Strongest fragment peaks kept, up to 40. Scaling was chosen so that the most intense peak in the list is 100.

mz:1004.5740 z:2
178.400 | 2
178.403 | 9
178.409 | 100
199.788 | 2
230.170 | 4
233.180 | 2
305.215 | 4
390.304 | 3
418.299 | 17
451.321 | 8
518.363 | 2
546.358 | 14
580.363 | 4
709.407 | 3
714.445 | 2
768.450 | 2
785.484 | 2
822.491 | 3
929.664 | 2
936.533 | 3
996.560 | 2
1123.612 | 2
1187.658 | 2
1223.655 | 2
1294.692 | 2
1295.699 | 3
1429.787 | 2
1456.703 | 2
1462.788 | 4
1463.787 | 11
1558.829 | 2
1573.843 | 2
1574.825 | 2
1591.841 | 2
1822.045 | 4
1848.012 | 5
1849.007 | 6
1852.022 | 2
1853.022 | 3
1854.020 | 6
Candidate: [+304.2071]-LQPAATWNLEEK[+304.2071] [0.99]
Chemical formula: C79[13C]14H148N18[15N]4O26
Calculated mass: 2007.1286 Da
Mass error: +2.4 ppm
From protein: F-BAR domain only protein 1 (FCHO1, O14526)
Location: 803-814
Taxon: Homo sapiens
Measured neutral mass: 2007.133 Da
Fragment assignments: 418.30 b1, 546.36 b2, 451.32 y1, 1462.79 y10, 305.22 cleaved tag, 580.36 y2, 822.49 y4, 936.53 y5, 1295.70 y8 isotope, 390.30 a1, 709.41 y3, 1223.66 y7, 785.48 b5, 518.36 a2, 714.45 b4, 1294.69 y8

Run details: Sampled organism(s): Homo sapiens. Recorded for this sample: strain: HCT116; material: cell lysate; extract: soluble fraction after 48-58 °C heat gradient; multiplexed treatments: water control, O-acetyl-ADP-ribose, ADP-ribose, nicotinamide, NAD, AMP (1 mM each). enzyme=trypsin. Spectra were recorded on Orbitrap Fusion Lumos using HCD fragmentation.